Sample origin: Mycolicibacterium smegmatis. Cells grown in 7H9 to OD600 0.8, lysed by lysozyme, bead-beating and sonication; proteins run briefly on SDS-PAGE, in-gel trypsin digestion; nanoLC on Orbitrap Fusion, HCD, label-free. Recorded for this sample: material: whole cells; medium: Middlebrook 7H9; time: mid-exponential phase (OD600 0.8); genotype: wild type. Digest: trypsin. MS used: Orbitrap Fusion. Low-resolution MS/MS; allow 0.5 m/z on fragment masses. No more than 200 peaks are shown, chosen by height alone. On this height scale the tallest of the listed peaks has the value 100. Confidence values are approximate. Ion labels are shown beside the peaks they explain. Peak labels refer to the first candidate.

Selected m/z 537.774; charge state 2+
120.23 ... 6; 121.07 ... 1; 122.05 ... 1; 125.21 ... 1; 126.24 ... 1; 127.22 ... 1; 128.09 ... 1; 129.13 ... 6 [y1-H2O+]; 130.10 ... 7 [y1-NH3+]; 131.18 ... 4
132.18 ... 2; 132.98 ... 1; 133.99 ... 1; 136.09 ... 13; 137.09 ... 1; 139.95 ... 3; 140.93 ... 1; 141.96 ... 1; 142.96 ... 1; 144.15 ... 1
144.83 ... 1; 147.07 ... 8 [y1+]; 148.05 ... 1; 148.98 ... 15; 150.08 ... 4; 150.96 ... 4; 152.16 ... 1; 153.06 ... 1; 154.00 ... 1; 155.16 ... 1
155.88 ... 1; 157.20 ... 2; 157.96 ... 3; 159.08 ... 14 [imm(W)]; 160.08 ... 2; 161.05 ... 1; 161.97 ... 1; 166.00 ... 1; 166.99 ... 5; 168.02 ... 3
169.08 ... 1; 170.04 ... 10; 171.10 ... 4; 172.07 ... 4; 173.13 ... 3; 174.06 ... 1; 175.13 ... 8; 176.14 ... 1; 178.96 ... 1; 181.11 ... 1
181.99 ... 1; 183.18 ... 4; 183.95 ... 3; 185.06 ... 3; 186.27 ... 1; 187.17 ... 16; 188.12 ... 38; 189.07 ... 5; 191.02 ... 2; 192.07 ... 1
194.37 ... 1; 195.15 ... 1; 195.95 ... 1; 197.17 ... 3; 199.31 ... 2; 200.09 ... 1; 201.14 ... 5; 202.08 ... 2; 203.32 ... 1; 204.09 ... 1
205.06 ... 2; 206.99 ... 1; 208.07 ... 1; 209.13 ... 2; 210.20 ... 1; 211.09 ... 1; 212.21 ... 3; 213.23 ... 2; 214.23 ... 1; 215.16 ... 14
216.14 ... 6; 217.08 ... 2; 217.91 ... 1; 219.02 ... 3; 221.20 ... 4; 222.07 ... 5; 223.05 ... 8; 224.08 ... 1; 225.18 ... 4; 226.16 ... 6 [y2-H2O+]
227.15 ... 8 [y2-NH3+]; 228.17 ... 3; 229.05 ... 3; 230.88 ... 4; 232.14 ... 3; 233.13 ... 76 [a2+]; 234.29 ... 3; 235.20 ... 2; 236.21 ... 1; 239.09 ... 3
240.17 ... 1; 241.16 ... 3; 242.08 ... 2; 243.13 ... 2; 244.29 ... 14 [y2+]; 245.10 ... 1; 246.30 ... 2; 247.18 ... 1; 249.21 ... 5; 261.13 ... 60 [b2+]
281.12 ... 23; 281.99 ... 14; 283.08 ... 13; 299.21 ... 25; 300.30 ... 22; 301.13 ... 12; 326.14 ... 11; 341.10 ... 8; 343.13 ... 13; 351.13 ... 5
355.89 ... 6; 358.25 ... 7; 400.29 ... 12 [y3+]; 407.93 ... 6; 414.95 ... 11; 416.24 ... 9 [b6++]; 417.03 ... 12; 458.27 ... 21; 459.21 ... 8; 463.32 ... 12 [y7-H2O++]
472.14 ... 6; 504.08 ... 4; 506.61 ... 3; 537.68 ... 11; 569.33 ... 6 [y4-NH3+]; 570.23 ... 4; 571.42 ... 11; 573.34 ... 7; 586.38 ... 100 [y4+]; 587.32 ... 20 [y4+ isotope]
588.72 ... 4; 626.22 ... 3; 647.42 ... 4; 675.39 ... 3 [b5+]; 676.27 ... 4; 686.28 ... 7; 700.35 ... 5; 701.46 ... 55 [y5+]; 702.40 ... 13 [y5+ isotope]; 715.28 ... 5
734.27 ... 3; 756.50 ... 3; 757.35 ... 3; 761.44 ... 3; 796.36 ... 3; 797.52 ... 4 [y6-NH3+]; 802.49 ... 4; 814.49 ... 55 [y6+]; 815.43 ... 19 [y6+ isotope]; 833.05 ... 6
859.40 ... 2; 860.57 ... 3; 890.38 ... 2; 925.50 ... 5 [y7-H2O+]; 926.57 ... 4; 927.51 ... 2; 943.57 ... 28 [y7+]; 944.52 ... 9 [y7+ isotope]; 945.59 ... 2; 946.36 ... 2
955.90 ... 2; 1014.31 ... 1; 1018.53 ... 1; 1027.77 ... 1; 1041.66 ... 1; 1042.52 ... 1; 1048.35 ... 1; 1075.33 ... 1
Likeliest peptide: MELDWRPK
How sure: 99%
PTMs: none
Theoretical neutral mass: 1073.5328 Da
Backbone bonds with an ion: 7 of 7
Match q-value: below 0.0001
Measured neutral mass: 1073.533 Da